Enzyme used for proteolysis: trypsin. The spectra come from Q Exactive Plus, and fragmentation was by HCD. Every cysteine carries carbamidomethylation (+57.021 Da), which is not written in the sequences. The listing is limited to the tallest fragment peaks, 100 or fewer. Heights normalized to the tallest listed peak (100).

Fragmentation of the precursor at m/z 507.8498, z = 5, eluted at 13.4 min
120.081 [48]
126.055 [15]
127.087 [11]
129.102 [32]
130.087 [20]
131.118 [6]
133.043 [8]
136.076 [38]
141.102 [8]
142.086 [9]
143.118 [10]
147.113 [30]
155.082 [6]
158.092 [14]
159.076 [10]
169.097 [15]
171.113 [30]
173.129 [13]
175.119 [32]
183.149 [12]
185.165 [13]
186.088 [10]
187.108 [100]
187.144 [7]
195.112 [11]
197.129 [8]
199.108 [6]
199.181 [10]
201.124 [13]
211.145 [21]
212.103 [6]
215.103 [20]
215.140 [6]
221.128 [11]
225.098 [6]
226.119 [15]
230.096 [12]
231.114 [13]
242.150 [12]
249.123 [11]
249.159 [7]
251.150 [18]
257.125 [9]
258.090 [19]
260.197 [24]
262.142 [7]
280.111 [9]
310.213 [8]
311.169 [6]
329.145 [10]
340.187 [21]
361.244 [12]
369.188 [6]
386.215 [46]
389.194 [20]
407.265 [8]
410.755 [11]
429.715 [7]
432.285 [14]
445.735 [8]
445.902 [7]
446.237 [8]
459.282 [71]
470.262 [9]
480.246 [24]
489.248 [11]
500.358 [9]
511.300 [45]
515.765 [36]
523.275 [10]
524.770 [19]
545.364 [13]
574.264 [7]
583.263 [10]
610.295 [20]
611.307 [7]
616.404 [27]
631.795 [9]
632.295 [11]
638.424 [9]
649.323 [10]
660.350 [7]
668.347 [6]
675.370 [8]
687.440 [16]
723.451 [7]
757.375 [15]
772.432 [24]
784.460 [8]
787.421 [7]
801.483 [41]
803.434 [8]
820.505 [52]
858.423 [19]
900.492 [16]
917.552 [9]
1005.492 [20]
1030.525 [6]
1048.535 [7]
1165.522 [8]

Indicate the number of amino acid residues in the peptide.
Number of residues: 21.

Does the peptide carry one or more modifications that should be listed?
No, nothing to report.

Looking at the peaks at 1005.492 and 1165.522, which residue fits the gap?
Measured gap 160.030 versus residue mass 160.031: a match to cysteine (C) with carbamidomethylation.

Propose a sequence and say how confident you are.
LHNFHQLSAPQPCFTFSHPNR, probability 99%

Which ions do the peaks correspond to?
{"120.081": "immonium F", "133.043": "immonium C(cam)", "158.092": "y1-NH3", "175.119": "y1", "251.150": "b2", "262.142": "y4²⁺", "369.188": "y3-NH3", "386.215": "y3", "389.194": "b6²⁺", "429.715": "y7²⁺", "445.735": "b7²⁺", "446.237": "b7²⁺ isotope", "480.246": "b8-H2O²⁺", "489.248": "b8²⁺", "515.765": "b9-H2O²⁺", "523.275": "y4", "524.770": "b9²⁺", "574.264": "y9-H2O²⁺", "583.263": "y9²⁺", "631.795": "y10²⁺", "632.295": "b5-NH3", "649.323": "b5", "757.375": "y6", "858.423": "y7", "1005.492": "y8", "1030.525": "b9-H2O", "1048.535": "b9", "1165.522": "y9"}

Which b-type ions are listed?
b2, b5, b6, b7, b8 and b9.

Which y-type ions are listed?
y1, y3, y4, y6, y7, y8, y9 and y10.